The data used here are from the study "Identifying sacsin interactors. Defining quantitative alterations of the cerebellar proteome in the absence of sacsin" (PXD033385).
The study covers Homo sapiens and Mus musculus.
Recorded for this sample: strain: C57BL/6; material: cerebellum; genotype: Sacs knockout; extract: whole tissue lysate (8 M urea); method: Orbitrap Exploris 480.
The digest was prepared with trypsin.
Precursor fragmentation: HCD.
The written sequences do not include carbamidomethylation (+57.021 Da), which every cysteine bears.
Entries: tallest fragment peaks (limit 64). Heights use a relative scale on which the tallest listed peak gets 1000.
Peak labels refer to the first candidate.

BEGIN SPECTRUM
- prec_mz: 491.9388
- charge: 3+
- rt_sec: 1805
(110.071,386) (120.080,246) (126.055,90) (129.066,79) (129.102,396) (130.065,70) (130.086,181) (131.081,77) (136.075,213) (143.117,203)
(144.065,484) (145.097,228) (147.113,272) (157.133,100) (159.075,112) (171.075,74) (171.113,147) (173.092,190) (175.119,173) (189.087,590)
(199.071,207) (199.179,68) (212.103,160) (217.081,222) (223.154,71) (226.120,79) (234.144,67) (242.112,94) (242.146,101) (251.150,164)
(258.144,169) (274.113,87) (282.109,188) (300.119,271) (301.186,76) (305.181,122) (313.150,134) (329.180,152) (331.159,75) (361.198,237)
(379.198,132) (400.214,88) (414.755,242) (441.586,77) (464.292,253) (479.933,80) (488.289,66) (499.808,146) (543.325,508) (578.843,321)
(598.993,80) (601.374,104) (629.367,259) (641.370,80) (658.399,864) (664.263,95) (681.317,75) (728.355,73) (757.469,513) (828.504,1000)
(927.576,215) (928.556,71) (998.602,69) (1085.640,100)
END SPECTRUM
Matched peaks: 147.113 is y1 +K | 488.289 is y4 +RQG | 601.374 is y5 +L | 658.399 is y6 +G | 757.469 is y7 +V | 828.504 is y8 +A | 414.755 is y8^2 | 927.576 is y9 +V | 464.292 is y9^2 | 998.602 is y10 +A | 499.808 is y10^2 | 1085.640 is y11 +S | 543.325 is y11^2 | 578.843 is y12^2 +A | 629.367 is y13^2 +T | 217.081 is b2 +DT | 129.102 is y1-H2O | 130.086 is y1-NH3 | 641.370 is y6-NH3 | 199.071 is b2-H2O | 300.119 is b3-H2O | 189.087 is a2 | 131.081 is AS-CO internal | 143.117 is AV-CO internal | 145.097 is TA-CO internal | 159.075 is AS internal | 171.113 is AV internal | 173.092 is TA internal | 258.144 is SAV internal | 329.180 is ASAV internal | 331.159 is TASA internal
Putative peptide: DTTASAVAVGLRQGK
Probability: 0.99
Modified residues: none; Elemental formula: C61H108N20O22; Mass error: -0.1 ppm; Explained intensity: 65%; Bond coverage: 11 of 14; Protein: Trifunctional enzyme subunit alpha, mitochondrial (Hadha, Q8BMS1); Location: 520-534; Species: Mus musculus; Order taken from the database: D1-T2, R12-G14